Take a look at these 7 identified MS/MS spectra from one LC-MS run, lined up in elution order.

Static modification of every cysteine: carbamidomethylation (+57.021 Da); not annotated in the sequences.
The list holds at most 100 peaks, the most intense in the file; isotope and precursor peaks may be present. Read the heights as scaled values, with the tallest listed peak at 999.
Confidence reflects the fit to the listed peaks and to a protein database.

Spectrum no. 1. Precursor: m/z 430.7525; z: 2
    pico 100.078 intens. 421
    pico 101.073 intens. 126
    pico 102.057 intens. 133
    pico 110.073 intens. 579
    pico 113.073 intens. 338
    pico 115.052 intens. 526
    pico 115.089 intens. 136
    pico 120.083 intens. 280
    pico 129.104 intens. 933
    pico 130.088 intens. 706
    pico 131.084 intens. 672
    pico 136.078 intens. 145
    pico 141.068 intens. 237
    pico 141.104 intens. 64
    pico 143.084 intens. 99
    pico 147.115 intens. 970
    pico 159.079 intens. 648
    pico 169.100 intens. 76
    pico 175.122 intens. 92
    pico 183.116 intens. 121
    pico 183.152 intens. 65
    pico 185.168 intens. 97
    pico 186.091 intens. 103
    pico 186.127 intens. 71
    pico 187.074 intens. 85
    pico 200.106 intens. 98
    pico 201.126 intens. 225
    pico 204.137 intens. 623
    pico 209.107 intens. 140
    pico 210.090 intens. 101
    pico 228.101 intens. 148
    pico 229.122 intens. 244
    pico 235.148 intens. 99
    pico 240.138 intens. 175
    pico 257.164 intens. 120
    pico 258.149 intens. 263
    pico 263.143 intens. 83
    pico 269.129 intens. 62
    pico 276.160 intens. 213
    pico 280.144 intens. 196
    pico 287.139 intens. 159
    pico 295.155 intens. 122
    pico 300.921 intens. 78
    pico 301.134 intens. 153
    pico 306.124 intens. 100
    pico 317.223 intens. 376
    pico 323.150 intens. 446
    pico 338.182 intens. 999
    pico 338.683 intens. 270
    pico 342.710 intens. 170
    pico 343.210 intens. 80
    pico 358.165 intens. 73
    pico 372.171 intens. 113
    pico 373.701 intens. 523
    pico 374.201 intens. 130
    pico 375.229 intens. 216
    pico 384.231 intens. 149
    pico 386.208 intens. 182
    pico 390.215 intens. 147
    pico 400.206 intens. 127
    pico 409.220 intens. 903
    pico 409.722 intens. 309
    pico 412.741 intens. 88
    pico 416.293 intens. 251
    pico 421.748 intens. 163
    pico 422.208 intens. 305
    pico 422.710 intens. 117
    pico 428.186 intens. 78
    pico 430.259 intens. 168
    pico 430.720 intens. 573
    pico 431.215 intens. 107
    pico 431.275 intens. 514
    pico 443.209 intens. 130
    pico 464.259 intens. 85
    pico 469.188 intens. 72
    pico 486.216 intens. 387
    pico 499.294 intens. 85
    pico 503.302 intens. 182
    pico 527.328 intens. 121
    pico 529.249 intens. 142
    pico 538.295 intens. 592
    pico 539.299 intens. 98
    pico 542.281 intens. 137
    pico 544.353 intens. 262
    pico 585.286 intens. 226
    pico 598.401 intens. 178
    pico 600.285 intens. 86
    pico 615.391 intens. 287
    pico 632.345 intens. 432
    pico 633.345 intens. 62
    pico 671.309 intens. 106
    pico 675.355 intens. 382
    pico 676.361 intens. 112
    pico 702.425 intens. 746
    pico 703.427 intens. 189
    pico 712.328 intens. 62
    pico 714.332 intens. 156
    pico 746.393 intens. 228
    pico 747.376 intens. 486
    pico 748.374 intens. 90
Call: GTSAQVLGK (high)
Bonds covered: 7 of 8
Specificity: one end was not made by the enzyme
Marked peaks: [(147.12, "y1"), (129.10, "y1-H2O"), (702.43, "y7"), (130.09, "y1-NH3"), (131.08, "a2"), (159.08, "b2"), (204.14, "y2"), (317.22, "y3"), (615.39, "y6"), (544.35, "y5"), (416.29, "y4"), (141.07, "b2-H2O"), (703.43, "y7 M+1"), (386.21, "internal SAQV"), (342.71, "y7-H2O^2+"), (421.75, "precursor-H2O^2+"), (287.14, "internal SAQ"), (228.10, "b3-H2O"), (101.07, "Q immonium"), (527.33, "y5-NH3"), (343.21, "y7-H2O^2+ M+1"), (428.19, "b5-NH3"), (186.13, "y2-H2O"), (269.13, "internal SAQ-H2O")]

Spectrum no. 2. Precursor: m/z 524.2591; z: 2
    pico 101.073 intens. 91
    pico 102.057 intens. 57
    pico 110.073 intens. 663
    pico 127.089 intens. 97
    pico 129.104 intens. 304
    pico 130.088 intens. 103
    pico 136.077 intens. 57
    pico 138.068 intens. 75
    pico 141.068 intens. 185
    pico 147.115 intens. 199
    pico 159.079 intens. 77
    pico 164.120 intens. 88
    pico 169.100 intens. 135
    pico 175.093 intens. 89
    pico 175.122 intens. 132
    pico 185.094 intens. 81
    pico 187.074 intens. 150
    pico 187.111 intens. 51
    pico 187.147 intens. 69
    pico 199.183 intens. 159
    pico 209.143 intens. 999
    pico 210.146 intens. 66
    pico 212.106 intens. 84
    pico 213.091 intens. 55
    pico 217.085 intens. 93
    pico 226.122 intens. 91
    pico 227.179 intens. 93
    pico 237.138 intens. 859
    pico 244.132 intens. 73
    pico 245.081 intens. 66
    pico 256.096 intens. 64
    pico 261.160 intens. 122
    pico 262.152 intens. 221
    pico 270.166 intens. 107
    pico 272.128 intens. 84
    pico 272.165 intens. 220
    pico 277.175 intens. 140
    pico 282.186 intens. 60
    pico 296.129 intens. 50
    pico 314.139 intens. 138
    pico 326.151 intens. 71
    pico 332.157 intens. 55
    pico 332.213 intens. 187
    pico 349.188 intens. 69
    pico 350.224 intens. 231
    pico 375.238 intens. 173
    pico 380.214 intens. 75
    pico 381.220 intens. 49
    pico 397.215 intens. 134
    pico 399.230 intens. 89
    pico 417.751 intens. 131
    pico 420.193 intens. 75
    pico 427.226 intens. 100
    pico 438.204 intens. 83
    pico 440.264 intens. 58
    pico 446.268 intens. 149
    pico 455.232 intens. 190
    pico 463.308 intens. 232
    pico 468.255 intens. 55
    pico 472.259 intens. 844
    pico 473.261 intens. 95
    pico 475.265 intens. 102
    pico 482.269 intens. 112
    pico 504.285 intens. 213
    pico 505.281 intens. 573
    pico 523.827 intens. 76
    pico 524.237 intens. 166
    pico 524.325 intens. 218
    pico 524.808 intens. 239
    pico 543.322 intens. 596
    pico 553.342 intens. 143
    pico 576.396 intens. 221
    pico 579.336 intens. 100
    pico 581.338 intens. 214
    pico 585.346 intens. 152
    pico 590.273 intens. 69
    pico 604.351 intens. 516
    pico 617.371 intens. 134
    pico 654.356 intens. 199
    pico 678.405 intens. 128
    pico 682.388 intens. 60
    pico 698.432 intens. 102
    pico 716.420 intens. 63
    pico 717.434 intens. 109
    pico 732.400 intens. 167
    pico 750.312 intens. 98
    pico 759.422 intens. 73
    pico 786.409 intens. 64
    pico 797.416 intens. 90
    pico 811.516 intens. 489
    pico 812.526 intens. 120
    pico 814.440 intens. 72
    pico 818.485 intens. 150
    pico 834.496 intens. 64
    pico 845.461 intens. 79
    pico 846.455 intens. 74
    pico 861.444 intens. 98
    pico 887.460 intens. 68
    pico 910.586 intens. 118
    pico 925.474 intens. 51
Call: ADEDIELSR (fairly high)
Bonds covered: 7 of 8
From protein: ATP synthase epsilon chain (atpC, A0A1D2LG01)
Organism: Brochothrix thermosphacta
Specificity: one end was not made by the enzyme
Marked peaks: [(262.15, "y2"), (504.29, "y4"), (375.24, "y3"), (732.40, "y6"), (187.07, "b2"), (617.37, "y5"), (175.12, "y1"), (861.44, "y7"), (159.08, "a2"), (244.13, "y4-NH3^2+"), (102.06, "E immonium")]

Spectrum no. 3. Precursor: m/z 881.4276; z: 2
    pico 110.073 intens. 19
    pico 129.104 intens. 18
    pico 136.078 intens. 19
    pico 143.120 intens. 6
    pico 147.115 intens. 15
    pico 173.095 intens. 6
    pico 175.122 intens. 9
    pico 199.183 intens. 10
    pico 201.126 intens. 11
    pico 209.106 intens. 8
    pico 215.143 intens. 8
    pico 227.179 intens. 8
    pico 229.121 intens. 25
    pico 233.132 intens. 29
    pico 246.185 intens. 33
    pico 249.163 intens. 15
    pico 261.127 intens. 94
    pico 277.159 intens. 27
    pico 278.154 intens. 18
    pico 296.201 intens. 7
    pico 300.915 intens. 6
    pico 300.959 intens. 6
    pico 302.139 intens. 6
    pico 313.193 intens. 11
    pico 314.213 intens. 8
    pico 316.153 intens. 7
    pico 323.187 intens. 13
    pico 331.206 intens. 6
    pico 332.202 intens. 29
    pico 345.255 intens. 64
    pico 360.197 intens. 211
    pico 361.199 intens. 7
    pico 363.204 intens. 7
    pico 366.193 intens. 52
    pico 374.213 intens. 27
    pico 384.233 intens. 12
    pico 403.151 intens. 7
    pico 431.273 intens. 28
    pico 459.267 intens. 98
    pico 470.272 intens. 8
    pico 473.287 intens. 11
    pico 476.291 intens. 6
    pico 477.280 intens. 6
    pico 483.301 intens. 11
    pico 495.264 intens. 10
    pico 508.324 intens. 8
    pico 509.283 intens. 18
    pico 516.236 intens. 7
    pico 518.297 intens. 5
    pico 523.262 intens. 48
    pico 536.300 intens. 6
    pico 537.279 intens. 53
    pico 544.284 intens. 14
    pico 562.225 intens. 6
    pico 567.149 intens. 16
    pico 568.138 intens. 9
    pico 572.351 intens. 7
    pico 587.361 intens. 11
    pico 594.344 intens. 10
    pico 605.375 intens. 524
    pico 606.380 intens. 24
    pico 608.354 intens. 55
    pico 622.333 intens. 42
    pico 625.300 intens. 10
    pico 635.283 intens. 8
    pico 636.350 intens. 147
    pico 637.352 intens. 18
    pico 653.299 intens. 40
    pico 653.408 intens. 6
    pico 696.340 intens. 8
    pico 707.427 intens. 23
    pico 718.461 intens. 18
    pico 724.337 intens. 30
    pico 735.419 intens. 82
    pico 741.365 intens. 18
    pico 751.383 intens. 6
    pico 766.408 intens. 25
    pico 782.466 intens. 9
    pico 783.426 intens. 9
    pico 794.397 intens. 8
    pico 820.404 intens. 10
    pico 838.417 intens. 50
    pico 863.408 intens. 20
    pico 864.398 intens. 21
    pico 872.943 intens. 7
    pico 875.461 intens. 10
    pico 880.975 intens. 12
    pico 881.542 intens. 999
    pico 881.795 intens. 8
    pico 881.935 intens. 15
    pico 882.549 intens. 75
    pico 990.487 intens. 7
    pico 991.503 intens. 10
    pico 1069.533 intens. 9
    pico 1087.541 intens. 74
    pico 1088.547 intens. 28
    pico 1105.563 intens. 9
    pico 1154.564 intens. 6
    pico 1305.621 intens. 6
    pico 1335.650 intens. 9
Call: VEIDSMPN(+0.98)ELDEITR (fairly high)
Bonds covered: 7 of 14
From protein: Chaperone protein ClpB (clpB, A0A2X0QM83)
Organism: Brochothrix thermosphacta
Marked peaks: [(1087.54, "y9"), (653.30, "y11^2+"), (1088.55, "y9 M+1"), (229.12, "b2"), (544.28, "y9^2+"), (201.13, "a2"), (875.46, "y7"), (175.12, "y1"), (1069.53, "y9-H2O"), (314.21, "a3"), (990.49, "y8"), (1305.62, "y11"), (518.30, "y4")]

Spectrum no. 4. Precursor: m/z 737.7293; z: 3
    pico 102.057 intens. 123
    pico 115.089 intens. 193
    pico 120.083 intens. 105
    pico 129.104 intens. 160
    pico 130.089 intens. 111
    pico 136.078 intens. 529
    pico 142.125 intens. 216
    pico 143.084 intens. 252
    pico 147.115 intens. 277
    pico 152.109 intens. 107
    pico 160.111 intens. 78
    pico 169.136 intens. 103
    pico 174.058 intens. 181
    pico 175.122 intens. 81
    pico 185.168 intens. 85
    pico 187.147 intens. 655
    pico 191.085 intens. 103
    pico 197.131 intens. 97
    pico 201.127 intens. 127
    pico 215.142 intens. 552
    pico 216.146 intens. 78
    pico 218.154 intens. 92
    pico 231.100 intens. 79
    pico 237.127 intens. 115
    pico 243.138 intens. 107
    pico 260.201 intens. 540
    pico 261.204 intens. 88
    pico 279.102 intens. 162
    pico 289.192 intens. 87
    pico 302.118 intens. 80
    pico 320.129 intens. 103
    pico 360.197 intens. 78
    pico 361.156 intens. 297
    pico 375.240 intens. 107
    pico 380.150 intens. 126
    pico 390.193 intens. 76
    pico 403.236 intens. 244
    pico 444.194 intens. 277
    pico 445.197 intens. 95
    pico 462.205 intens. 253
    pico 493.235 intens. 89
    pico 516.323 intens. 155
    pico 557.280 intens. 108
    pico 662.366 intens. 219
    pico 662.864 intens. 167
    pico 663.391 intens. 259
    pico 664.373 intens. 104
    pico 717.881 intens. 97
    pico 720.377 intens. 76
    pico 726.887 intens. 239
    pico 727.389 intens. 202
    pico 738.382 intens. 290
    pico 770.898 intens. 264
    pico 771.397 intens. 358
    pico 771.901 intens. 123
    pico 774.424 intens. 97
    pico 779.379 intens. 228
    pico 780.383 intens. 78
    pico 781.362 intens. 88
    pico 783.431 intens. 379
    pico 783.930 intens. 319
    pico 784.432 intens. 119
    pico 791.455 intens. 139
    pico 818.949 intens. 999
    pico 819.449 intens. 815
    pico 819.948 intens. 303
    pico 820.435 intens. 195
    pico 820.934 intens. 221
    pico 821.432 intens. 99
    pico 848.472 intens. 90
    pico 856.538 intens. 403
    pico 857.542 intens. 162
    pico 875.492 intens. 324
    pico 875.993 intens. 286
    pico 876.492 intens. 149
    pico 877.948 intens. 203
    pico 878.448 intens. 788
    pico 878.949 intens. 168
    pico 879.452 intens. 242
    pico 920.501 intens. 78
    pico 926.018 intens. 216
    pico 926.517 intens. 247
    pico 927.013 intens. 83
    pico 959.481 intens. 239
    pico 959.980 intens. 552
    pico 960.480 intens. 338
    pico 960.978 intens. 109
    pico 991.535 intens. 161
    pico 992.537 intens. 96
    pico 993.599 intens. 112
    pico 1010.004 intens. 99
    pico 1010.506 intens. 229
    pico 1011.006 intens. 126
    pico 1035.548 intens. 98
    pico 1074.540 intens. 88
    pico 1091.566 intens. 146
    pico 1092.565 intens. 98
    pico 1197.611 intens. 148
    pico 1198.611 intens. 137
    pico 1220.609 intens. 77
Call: AAW(+31.99)TIALESQDHPTALVLSR (fairly high)
Bonds covered: 11 of 19
From protein: Transketolase (tkt, A0A1D2K664)
Organism: Brochothrix thermosphacta
Marked peaks: [(818.95, "y15^2+"), (819.45, "y15^2+ M+1"), (856.54, "y8"), (783.43, "y14^2+"), (875.49, "y16^2+"), (783.93, "y14^2+ M+1"), (819.95, "y15^2+ M+2"), (361.16, "b3"), (875.99, "y16^2+ M+1"), (444.19, "b4-H2O"), (462.21, "b4"), (143.08, "b2"), (926.52, "y17^2+ M+1"), (726.89, "y13^2+"), (662.37, "y12^2+"), (926.02, "y17^2+"), (727.39, "y13^2+ M+1"), (115.09, "a2"), (662.86, "y12^2+ M+1"), (857.54, "y8 M+1"), (876.49, "y16^2+ M+2"), (102.06, "E immonium"), (784.43, "y14^2+ M+2"), (993.60, "y9"), (557.28, "b5-H2O"), (375.24, "y3"), (717.88, "y13-H2O^2+"), (774.42, "y14-H2O^2+"), (445.20, "b4-H2O M+1"), (927.01, "y17^2+ M+2"), (175.12, "y1")]

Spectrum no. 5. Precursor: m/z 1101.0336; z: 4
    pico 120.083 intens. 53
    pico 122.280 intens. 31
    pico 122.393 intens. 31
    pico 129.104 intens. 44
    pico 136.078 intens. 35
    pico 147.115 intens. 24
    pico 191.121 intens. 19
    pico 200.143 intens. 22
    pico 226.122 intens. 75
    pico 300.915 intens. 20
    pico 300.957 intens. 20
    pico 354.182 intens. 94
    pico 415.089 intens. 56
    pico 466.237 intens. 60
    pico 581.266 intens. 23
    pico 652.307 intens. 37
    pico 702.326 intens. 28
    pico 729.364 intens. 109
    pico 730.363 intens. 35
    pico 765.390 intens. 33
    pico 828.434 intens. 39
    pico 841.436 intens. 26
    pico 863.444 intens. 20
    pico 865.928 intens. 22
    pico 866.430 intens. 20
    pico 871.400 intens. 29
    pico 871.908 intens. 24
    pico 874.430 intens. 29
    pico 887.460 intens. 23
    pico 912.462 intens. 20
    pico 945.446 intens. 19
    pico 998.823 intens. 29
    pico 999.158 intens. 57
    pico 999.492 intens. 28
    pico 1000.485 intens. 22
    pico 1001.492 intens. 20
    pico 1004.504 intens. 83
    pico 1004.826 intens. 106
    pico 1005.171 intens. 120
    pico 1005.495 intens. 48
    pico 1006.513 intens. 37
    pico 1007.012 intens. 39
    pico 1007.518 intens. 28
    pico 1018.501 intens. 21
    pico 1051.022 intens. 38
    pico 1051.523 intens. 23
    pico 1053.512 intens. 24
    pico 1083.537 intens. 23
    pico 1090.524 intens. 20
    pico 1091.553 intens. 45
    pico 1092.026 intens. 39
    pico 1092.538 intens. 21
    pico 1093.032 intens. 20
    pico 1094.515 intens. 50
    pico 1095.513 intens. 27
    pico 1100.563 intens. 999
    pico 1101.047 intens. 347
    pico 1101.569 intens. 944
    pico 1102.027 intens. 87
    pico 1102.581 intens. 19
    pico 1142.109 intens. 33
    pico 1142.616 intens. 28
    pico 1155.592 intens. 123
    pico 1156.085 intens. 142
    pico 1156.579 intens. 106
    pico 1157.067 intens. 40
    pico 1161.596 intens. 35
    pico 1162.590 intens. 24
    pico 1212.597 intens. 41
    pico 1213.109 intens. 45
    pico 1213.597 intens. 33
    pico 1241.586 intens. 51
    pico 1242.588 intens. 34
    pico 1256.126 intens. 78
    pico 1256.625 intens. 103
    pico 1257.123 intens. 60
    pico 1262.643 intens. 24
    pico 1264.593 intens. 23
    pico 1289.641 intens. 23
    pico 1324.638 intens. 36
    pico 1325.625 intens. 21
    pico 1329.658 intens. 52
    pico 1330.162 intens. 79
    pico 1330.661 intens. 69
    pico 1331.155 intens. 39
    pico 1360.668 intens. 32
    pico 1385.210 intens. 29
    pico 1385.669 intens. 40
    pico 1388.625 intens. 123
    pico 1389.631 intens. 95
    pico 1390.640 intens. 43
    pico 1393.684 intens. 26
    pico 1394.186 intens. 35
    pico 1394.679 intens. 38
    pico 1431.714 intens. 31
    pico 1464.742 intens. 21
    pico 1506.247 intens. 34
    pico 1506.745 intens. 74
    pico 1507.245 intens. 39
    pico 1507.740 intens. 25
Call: AKELSETDGYFM(+15.99)PQQFSNPSNPAIHETTTGPEILADFGDK as its M+2 isotope (high)
Bonds covered: 20 of 39
From protein: Cysteine synthase (cysK, A0A2X0PVX8)
Organism: Brochothrix thermosphacta
Marked peaks: [(1156.09, "y22^2+ M+1"), (1155.59, "y22^2+"), (1388.63, "b12"), (1156.58, "y22^2+ M+2"), (1256.63, "y24^2+ M+1"), (1389.63, "b12 M+1"), (354.18, "internal PQQ"), (1004.50, "y28^3+"), (1330.16, "y25^2+ M+1"), (1256.13, "y24^2+"), (1506.75, "y28^2+ M+1"), (1330.66, "y25^2+ M+2"), (1257.12, "y24^2+ M+2"), (466.24, "y4"), (120.08, "F immonium"), (1329.66, "y25^2+"), (1241.59, "b11"), (1094.52, "b10"), (1213.11, "y23^2+ M+1"), (129.10, "y1-H2O"), (1390.64, "b12 M+2"), (1212.60, "y23^2+"), (1507.25, "y28^2+ M+2"), (1007.01, "y19^2+ M+1"), (1331.16, "y25^2+ M+3"), (1394.68, "y26^2+ M+2"), (652.31, "y6"), (1006.51, "y19^2+"), (1161.60, "y11"), (1394.19, "y26^2+ M+1"), (136.08, "Y immonium"), (1242.59, "b11 M+1"), (1506.25, "y28^2+"), (765.39, "y7"), (1213.60, "a11"), (871.40, "b15^2+"), (874.43, "b8"), (702.33, "internal PQQFSN"), (1007.52, "y19^2+ M+2"), (1095.51, "b10 M+1"), (1393.68, "y26^2+"), (1507.74, "y28^2+ M+3"), (1053.51, "y29^3+"), (147.12, "y1"), (1262.64, "y12"), (1162.59, "y11 M+1"), (871.91, "b15^2+ M+1"), (581.27, "y5"), (865.93, "y16^2+"), (200.14, "b2"), (1464.74, "y14"), (866.43, "y16^2+ M+1")]

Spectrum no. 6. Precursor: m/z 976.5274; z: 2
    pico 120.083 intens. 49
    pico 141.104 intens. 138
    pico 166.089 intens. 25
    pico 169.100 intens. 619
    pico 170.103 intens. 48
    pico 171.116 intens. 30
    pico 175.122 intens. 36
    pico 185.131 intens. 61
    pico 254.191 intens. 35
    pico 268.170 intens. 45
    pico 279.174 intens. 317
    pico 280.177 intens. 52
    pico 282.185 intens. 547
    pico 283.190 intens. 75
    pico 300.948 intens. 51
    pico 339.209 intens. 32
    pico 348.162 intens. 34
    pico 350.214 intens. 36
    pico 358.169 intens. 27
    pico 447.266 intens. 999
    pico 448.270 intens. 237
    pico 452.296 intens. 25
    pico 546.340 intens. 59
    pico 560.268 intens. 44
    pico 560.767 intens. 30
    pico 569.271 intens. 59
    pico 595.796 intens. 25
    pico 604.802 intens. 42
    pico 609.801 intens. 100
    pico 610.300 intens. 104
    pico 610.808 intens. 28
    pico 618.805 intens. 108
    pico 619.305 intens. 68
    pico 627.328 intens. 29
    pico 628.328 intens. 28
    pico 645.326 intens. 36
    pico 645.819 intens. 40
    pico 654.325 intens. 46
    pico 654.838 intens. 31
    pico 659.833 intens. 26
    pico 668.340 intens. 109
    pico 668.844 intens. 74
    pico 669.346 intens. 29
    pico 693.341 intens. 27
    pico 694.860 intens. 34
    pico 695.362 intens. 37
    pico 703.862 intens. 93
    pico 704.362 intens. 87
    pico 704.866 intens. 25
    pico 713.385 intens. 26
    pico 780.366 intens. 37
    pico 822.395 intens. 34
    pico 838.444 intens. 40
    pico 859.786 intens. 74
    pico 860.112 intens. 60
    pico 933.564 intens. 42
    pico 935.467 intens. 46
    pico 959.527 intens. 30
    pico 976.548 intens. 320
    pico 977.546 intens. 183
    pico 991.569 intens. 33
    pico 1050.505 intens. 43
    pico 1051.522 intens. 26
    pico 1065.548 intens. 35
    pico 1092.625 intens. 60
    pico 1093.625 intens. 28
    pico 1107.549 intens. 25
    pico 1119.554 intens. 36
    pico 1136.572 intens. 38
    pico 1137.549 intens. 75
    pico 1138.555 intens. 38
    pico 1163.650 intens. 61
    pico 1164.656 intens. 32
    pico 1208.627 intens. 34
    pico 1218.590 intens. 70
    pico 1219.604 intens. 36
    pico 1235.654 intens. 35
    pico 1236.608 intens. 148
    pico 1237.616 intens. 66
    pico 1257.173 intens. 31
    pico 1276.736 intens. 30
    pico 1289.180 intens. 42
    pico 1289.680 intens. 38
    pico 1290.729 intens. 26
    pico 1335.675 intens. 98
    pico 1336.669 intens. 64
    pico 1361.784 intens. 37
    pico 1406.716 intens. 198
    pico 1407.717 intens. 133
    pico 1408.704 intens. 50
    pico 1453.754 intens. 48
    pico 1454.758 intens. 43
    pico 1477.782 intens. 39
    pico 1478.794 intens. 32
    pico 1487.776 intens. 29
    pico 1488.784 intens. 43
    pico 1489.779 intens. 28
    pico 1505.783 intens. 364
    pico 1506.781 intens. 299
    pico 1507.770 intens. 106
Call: GNVPSHTEIDSVVAVPALF (high)
Bonds covered: 12 of 18
From protein: Triosephosphate isomerase (tpiA, A0A1D2K0X9)
Organism: Brochothrix thermosphacta
Specificity: one end was not made by the enzyme
Marked peaks: [(447.27, "y4"), (169.10, "internal PA"), (282.19, "internal PAL"), (1505.78, "b15"), (279.17, "y2"), (1506.78, "b15 M+1"), (448.27, "y4 M+1"), (1406.72, "b14"), (1236.61, "b12"), (141.10, "internal PA-CO"), (1407.72, "b14 M+1"), (668.34, "b13^2+"), (618.81, "b12^2+"), (610.30, "b12-NH3^2+"), (609.80, "b12-H2O^2+"), (1335.68, "b13"), (703.86, "b14^2+"), (704.36, "b14^2+ M+1"), (283.19, "internal PAL M+1"), (668.84, "b13^2+ M+1"), (1218.59, "b12-H2O"), (619.31, "b12^2+ M+1"), (1237.62, "b12 M+1"), (1336.67, "b13 M+1"), (185.13, "internal AL"), (546.34, "y5"), (569.27, "b11^2+"), (280.18, "y2 M+1"), (120.08, "F immonium"), (170.10, "internal PA M+1"), (935.47, "b9"), (268.17, "internal AVP"), (560.27, "b11-H2O^2+"), (1488.78, "b15-H2O M+1"), (1050.51, "b10"), (1477.78, "a15"), (695.36, "b14-H2O^2+ M+1"), (350.21, "y3"), (694.86, "b14-H2O^2+"), (822.40, "b8"), (1478.79, "a15 M+1"), (339.21, "internal AVPA"), (171.12, "internal VA"), (560.77, "b11-H2O^2+ M+1"), (669.35, "b13^2+ M+2"), (1487.78, "b15-H2O"), (1489.78, "b15-H2O M+2"), (693.34, "b7"), (358.17, "internal EID"), (659.83, "b13-NH3^2+"), (704.87, "b14^2+ M+2"), (166.09, "y1")]

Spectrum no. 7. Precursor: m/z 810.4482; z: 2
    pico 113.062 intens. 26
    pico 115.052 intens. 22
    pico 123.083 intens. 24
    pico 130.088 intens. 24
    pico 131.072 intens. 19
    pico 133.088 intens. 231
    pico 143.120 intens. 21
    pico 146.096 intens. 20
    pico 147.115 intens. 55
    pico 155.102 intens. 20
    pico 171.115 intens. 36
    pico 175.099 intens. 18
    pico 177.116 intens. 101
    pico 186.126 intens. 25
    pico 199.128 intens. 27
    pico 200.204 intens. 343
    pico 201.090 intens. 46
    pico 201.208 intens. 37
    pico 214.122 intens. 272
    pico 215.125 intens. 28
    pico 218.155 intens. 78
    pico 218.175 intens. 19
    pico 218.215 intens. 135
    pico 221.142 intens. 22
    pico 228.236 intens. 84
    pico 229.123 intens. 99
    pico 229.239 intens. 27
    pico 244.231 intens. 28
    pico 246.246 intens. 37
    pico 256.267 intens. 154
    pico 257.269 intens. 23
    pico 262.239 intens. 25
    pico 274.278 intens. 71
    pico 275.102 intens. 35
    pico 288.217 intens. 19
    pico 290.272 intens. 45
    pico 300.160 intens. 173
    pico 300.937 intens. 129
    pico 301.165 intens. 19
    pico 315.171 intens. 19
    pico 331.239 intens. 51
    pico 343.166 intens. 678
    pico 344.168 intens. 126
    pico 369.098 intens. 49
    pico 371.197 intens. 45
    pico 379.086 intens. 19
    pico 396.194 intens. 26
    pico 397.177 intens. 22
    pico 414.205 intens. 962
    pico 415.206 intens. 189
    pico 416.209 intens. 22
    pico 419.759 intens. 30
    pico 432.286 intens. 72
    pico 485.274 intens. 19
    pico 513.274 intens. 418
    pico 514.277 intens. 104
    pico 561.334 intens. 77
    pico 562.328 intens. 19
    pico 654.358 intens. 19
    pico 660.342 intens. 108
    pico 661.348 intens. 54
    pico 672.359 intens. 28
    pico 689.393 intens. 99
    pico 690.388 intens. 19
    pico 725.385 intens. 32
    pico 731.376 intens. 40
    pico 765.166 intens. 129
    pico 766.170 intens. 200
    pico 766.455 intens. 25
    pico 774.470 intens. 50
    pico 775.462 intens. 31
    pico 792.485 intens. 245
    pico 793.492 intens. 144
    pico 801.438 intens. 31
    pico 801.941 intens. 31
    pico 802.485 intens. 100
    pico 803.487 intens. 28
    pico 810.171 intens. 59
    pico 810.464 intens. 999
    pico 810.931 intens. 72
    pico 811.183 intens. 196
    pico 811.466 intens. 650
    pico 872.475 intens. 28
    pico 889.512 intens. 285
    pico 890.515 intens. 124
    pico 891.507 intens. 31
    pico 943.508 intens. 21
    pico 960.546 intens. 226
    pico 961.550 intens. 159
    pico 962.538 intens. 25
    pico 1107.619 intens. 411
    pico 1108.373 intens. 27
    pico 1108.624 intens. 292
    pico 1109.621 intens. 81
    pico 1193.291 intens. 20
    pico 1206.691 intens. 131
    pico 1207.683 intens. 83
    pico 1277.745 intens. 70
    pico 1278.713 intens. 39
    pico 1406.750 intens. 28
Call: (+43.01)-AVEAVFASIQETLAK (fairly high)
Bonds covered: 14 of 14
From protein: HU family DNA-binding protein (hbs, A0A1D2JWY2)
Organism: Brochothrix thermosphacta
Marked peaks: [(414.21, "b4"), (343.17, "b3"), (513.27, "b5"), (1107.62, "y10"), (1108.62, "y10 M+1"), (889.51, "y8"), (214.12, "b2"), (960.55, "y9"), (415.21, "b4 M+1"), (300.16, "internal VEA"), (961.55, "y9 M+1"), (1206.69, "y11"), (344.17, "b3 M+1"), (890.52, "y8 M+1"), (660.34, "b6"), (514.28, "b5 M+1"), (802.49, "y7"), (229.12, "internal VE"), (689.39, "y6"), (1109.62, "y10 M+2"), (218.16, "y2"), (561.33, "y5"), (432.29, "y4"), (147.12, "y1"), (661.35, "b6 M+1"), (331.24, "y3"), (201.09, "internal EA"), (371.20, "internal IQE"), (731.38, "b7"), (171.12, "internal AV"), (801.44, "precursor-H2O^2+"), (801.94, "precursor-H2O^2+ M+1"), (672.36, "y6-NH3"), (803.49, "y7 M+1"), (215.13, "b2 M+1"), (396.19, "b4-H2O"), (186.13, "a2"), (130.09, "y1-NH3"), (416.21, "b4 M+2"), (115.05, "b1"), (143.12, "internal AV-CO"), (301.17, "internal VEA M+1"), (315.17, "a3")]

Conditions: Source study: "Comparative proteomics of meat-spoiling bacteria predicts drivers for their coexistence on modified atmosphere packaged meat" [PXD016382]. Experimental condition: material: bacterial cells; medium: meat simulation medium; time: exponential growth phase. The proteins were cleaved with trypsin. Instrument: Q Exactive HF-X (fragmentation by HCD).